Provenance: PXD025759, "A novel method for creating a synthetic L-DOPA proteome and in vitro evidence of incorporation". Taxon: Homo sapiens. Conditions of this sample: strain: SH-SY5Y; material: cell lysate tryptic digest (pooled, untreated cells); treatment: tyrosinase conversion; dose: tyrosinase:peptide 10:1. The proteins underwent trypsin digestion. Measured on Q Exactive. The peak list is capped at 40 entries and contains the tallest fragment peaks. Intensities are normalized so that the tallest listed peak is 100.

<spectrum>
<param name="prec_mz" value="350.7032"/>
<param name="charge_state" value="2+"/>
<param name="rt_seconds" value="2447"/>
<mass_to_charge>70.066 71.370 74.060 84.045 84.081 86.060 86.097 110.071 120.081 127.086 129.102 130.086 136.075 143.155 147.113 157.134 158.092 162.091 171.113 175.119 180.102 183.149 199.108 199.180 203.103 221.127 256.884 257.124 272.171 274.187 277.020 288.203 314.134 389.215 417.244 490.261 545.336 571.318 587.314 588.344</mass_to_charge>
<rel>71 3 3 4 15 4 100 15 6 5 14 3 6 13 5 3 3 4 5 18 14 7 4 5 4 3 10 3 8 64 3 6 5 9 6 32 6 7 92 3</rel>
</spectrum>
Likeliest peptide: IPSAQGK
Confidence: 0.80
Lower-ranked matches: something unlisted (prob. 0.20)
Fragment matches: 147.113 [y1], 490.261 [y5], 587.314 [y6], 129.102 [y1-H2O], 130.086 [y1-NH3], 183.149 [a2], 257.124 [internal AQG], 70.066 [imm. P], 84.045 [imm. Q-NH3], 84.081 [imm. K-NH3], 86.097 [imm. L/I]